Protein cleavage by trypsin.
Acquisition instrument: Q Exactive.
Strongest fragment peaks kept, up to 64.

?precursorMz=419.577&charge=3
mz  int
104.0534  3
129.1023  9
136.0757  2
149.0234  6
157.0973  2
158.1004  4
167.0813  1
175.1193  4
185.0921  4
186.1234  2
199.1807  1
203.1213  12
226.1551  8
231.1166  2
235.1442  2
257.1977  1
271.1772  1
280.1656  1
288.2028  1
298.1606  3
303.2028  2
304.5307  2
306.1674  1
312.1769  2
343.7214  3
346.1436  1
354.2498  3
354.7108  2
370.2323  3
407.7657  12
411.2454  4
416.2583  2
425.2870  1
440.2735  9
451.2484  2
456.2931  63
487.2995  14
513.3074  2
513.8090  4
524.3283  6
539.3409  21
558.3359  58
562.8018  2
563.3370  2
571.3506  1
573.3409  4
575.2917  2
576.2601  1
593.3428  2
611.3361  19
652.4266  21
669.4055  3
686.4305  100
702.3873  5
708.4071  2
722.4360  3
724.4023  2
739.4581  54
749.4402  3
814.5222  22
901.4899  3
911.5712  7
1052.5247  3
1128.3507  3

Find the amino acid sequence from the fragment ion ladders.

Precursor: m/z 419.577; charge: 3+; neutral mass: 1255.709 Da.

y series, read from the C-terminus, starting from water plus a proton (19.018):
y1 175.1193: +156.1015 = R
y2 288.2028: +113.0835 = L/I
y3 416.2583: +128.0555 = Q
y4 487.2995: +71.0412 = A
y5 558.3359: +71.0364 = A
y6 686.4305: +128.0946 = K
y7 814.5222: +128.0917 = K
y8 911.5712: +97.0490 = P
MH+ exceeds the last y ion by 345.15, corresponding to an unassigned stretch

b ladder, read from the N-terminal end, beginning with a proton (1.007):
b2 231.1166: +230.1093 = possibly E + T, or M + V
b3 346.1436: +115.0270 = D

The steps fix [230.1093 Da]DPKKAAQLR, where a mass stands for residues that they leave open. I and L are not distinguished.

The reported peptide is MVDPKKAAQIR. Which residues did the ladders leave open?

MV accounts for the 230.1093 gap (calc. 230.109).
Total: 1255.707 Da calculated, 1255.709 Da from the precursor.

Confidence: near certain
Peak identities:
104.0534: Imm-M
175.1193: y1
203.1213: a2
226.1551: PK internal
231.1166: b2
257.1977: KK internal
271.1772: y2-NH3
288.2028: y2
304.5307: y8(3+)
343.7214: y6(2+)
346.1436: b3
354.2498: PKK internal
407.7657: y7(2+)
416.2583: y3
425.2870: PKKA internal
456.2931: y8(2+)
487.2995: y4
513.8090: y9(2+)
558.3359: y5
563.3370: y10(2+)
669.4055: y6-NH3
686.4305: y6
814.5222: y7
911.5712: y8